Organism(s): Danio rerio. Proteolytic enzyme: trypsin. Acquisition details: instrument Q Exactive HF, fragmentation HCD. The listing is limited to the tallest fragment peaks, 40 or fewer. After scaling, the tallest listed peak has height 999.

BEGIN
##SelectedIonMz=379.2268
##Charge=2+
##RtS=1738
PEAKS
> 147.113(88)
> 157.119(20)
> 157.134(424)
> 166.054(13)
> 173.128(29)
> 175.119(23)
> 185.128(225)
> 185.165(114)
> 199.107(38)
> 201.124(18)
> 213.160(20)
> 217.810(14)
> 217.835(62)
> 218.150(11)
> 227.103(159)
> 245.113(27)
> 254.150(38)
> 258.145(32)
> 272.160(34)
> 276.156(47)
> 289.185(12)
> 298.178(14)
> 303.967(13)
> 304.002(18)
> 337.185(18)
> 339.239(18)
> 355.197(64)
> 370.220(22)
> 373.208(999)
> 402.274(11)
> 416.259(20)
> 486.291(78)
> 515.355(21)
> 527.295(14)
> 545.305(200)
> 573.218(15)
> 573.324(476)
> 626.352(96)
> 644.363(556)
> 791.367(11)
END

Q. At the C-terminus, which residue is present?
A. Lysine (K).

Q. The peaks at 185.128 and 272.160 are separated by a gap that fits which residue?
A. The residue mass of serine (S) is 87.032, which matches the gap of 87.032.

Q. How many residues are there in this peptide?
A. Length: 7 residues.

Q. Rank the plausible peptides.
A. LASLPEK [almost certain, 99%]

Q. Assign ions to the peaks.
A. [(147.113, "y1"), (157.134, "a2"), (173.128, "SL-CO internal"), (185.128, "b2"), (199.107, "PE-CO internal"), (201.124, "SL internal"), (227.103, "PE internal"), (254.150, "b3-H2O"), (258.145, "y2-H2O"), (272.160, "b3"), (276.156, "y2"), (298.178, "SLP internal"), (355.197, "y3-H2O"), (370.220, "precursor-H2O++"), (373.208, "y3"), (486.291, "y4"), (573.324, "y5"), (626.352, "y6-H2O"), (644.363, "y6")]

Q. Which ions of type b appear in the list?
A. b2 and b3.